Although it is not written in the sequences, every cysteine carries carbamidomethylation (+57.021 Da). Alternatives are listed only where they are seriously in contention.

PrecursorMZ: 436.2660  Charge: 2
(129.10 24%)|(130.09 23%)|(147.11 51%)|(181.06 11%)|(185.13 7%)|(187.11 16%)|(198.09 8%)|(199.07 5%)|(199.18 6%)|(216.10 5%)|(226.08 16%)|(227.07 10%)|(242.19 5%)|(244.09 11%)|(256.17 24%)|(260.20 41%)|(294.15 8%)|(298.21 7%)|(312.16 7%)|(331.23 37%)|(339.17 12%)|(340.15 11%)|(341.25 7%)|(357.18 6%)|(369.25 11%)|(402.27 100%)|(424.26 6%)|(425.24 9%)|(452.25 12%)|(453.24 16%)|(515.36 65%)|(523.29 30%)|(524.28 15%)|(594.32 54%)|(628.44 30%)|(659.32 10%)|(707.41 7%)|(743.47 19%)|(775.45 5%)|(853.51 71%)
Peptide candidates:
- QDLLAALK | 99%
Mods: none
Chemical formula: C39H70N10O12
Calculated mass: 870.5175 Da
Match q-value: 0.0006
Order not shown by the fragments: none
Interpreted peaks:
147.11,y1
260.20,y2
331.23,y3
402.27,y4
515.36,y5
628.44,y6
743.47,y7
244.09,b2
357.18,b3
129.10,y1-H2O
130.09,y1-NH3
242.19,y2-H2O
226.08,b2-H2O
227.07,b2-NH3
339.17,b3-H2O
340.15,b3-NH3
452.25,b4-H2O
453.24,b4-NH3
523.29,b5-H2O
594.32,b6-H2O
707.41,b7-H2O
216.10,a2
185.13,int. LA
256.17,int. LAA
298.21,int. LLA
369.25,int. LLAA

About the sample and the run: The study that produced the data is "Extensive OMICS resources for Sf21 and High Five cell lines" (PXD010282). Species in the dataset: Spodoptera frugiperda and Trichoplusia ni. Sample conditions: strain: High Five; material: cells; extract: tryptic peptides, high pH reversed-phase prefractionated; method: MaxQuant Andromeda peak list, HCD FTMS. The digest was prepared with trypsin. Fragments with a clear isotope pattern were recalculated as singly charged ions.